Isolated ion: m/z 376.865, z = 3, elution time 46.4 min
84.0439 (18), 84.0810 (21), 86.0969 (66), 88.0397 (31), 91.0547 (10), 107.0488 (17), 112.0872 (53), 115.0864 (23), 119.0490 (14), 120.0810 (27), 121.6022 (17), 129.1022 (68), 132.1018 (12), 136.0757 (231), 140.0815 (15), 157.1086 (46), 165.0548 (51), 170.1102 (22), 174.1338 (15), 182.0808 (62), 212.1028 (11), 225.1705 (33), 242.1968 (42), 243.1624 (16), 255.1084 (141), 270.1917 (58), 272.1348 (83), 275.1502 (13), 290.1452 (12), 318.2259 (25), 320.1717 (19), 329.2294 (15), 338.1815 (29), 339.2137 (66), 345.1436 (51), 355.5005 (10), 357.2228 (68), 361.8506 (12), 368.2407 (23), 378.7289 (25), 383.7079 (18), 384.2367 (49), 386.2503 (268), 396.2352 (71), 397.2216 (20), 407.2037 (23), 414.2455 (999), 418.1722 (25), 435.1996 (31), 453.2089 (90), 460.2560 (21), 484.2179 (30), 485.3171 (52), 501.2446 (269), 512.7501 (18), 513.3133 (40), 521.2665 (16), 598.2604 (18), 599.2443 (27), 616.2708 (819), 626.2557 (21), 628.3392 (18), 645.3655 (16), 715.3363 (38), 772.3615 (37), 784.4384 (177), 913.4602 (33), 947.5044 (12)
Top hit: RISGVDRYY
Conf.: near certain
Close rivals: -
Mods: none; Chemical formula: C50H77N15O15; Intensity explained: 79%; Bond coverage: 7 of 8; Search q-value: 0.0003; From protein: NADH dehydrogenase [ubiquinone] 1 alpha subcomplex subunit 1 (NDUFA1, O15239); Residues: 53-61; Measured neutral mass: 1127.573 Da
Fragment ions: b4+ 414.2455; y4+ 616.2708; y3+ 501.2446; a4+ 386.2503; Y immonium 136.0757; b7+ 784.4384; internal DR 272.1348; b4-H2O+ 396.2352; b3+ 357.2228; L/I immonium 86.0969; b3-H2O+ 339.2137; y1+ 182.0808; b2+ 270.1917; R-NH3 immonium 112.0872; a5+ 485.3171; y2+ 345.1436; a2+ 242.1968; b5+ 513.3133; y5+ 715.3363; y6+ 772.3615; D immonium 88.0397; internal DRY 435.1996; y3-NH3+ 484.2179; y4-NH3+ 599.2443; b3-H2O++ 170.1102; b4-NH3+ 397.2216; internal RY 320.1717; b6+ 628.3392; y4-H2O+ 598.2604; a3+ 329.2294; b8+ 947.5044

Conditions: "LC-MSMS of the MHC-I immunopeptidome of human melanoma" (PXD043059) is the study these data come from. Sample species: Homo sapiens. Tissue or cell lysis in CHAPS buffer, MHC I immunoprecipitation with W6/32 antibody beads, acid elution, C18 stage-tip peptide isolation; nanoLC-MS/MS on Orbitrap (Q Exactive HF / HF-X), positive mode, data-dependent acquisition. Sample conditions: extract: MHC class I immunoprecipitated peptides. The peptides went into the measurement without being digested by a protease.